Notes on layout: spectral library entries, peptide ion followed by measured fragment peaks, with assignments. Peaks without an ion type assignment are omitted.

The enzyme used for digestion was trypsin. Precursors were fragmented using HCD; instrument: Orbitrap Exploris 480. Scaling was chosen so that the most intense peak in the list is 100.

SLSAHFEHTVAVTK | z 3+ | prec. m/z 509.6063
102.06 4 imm. E
110.07 17 imm. H
120.08 4 imm. F
129.10 26 y1-18
130.09 8 y1-17
147.11 15 y1
173.13 100 a2
201.12 21 b2
230.15 5 y2-18
248.16 18 y2
270.15 4 b3-18
278.13 4 internal SAH-18
296.14 11 internal SAH
347.23 4 y3
418.27 8 y4
442.90 5 y12^3
455.22 9 b8^2
496.74 5 b9-18^2
503.60 5 precursor-18^3
505.74 5 b9^2
516.28 5 y9^2
517.34 5 y5
575.81 5 y10-18^2
581.79 4 b11-18^2
584.81 22 y10^2
590.79 7 b11^2
618.39 8 y6
620.33 10 y11^2
654.84 9 y12-18^2
663.85 37 y12^2
755.45 4 y7
884.49 10 y8
891.42 3 b8-18
909.43 4 b8
1031.56 10 y9
Estimated probability: 0.99

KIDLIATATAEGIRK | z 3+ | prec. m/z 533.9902
102.06 10 imm. E
129.10 100 y1-18
145.10 20 internal AT-28
147.11 11 y1
155.08 14 internal AT-18
173.09 17 internal AT
201.12 11 internal ID-28
229.12 17 internal ID
292.68 10 y5-18^2
337.21 18 y6^2
342.20 27 internal IDL
357.22 8 b3
369.23 16 b7-18^2
387.73 29 y7^2
404.75 9 b8-18^2
414.25 9 y8-18^2
423.25 12 y8^2
455.28 15 b9-18^2
470.30 19 b4
473.32 62 y4
473.77 10 y9^2
509.29 16 y10^2
527.99 12 precursor-18^3
528.32 22 precursor-18^3 13C
555.39 9 a5
565.83 9 y11^2
583.39 31 b5
602.36 91 y5
622.38 11 y12^2
654.42 38 b6
673.40 96 y6
679.89 25 y13^2
736.43 11 y14^2
737.46 27 b7-18
755.47 26 b7
774.45 86 y7
808.50 8 b8-18
826.51 23 b8
845.49 37 y8
909.55 12 b9-18
928.53 7 y9-18
946.54 30 y9
999.57 11 y10-18
1017.58 33 y10
Estimated probability: 0.99

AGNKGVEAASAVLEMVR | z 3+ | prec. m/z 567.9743
102.06 3 imm. E
129.07 3 b2
131.08 4 internal AS-28
141.07 2 internal AS-18
143.08 3 internal AA
159.08 5 internal AS
175.12 13 y1
185.17 4 internal VL-28
213.16 3 internal VL
215.14 3 internal LE-28
243.14 4 internal LE
257.16 3 y2-17
274.19 4 y2
324.18 4 y5^2
328.67 4 b7^2
364.19 9 b8^2
373.72 3 y6^2
388.20 3 y3-17
399.71 6 b9^2
405.23 19 y3
428.22 3 b5
434.22 24 b10-18^2
443.23 9 b10^2
469.74 11 b11-18^2
478.75 3 b11^2
527.30 6 b6
534.27 57 y4
630.34 2 y5-17
647.36 100 y5
656.34 17 b7
710.36 3 b8-17
727.38 26 b8
746.43 47 y6
798.41 12 b9
817.46 16 y7
867.43 16 b10-18
885.45 8 b10
904.50 22 y8
938.48 5 b11-18
956.49 21 b11
975.53 3 y9
1037.53 2 b12-18
1055.56 6 b12
Estimated probability: 0.99

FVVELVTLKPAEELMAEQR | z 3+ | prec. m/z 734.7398
120.08 32 imm. F
175.12 12 y1
219.15 56 a2
247.15 41 b2
303.18 9 y2
328.19 6 internal VVE
342.20 14 internal VEL
346.21 9 b3
475.26 11 b4
503.26 13 y4
587.29 9 y10^2
634.30 17 y5
651.33 16 y11^2
747.39 8 y6
758.39 19 y13^2
807.93 15 y14^2
808.44 19 y14^2 13C
864.48 10 y15^2
864.98 12 y15^2 13C
876.43 6 y7
929.01 15 y16^2
978.53 18 y17^2
979.03 31 y17^2 13C
1173.56 100 y10
1301.64 12 y11
Estimated probability: 0.99

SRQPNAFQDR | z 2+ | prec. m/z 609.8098
101.07 16 imm. Q
112.09 8 imm. R-17
120.08 9 imm. F
158.09 8 y1-17
175.12 84 y1
227.12 37 b2-17
244.14 32 b2
273.12 9 y2-17
290.15 6 y2
344.21 4 a3
355.17 13 b3-17
372.20 20 b3
401.18 8 y3-17
418.21 7 y3
424.21 7 y7^2
479.23 10 y8-18^2
565.28 10 y4
600.80 12 precursor-18^2
601.29 34 precursor-17^2
636.31 7 y5
654.34 20 b6
750.36 9 y6
773.41 7 a7
801.40 21 b7
830.38 7 y7-17
847.41 100 y7
929.46 13 b8
958.45 13 y8-17
975.47 37 y8
1044.49 66 b9
Estimated probability: 0.90

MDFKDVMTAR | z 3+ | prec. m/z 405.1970
104.05 100 imm. M
120.08 12 imm. F
158.09 3 y1-17
173.09 2 internal TA
175.12 18 y1
219.08 5 a2
229.13 2 y2-17
244.13 3 internal KD
246.16 9 y2
247.08 9 b2
276.17 10 internal FK
329.20 2 y3-18
330.18 3 y3-17
347.21 62 y3
391.20 8 internal DFK
402.21 7 y7-17^2
410.72 25 y7^2
460.24 5 y4-18
478.25 45 y4
484.26 17 y8^2
506.23 10 internal DFKD
533.26 5 y9-17^2
541.77 19 y9^2
559.31 2 y5-18
577.31 37 y5
619.25 4 b5-18
637.27 9 b5
674.33 4 y6-18
675.32 3 y6-17
692.34 85 y6
708.34 3 a6
736.34 9 b6
820.44 16 y7
Estimated probability: 0.99